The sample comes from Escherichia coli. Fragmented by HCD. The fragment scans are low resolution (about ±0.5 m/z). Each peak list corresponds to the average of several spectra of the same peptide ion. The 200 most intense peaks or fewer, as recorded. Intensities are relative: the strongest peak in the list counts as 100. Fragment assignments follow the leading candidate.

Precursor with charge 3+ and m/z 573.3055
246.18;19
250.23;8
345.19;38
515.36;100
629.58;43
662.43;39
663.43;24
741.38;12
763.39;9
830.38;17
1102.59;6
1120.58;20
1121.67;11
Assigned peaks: y3 345.19, y5 515.36, y6 662.43, y11 1120.58, y12++ 629.58, y11-H2O 1102.59, b15-H2O++ 763.39, y11 isotope 1121.67
Top hit: LYAIHGTNAN(+0.98)FGIGLR
Estimated probability: 50%
Other contenders: LYAIHGTN(+0.98)ANFGIGLR (40%)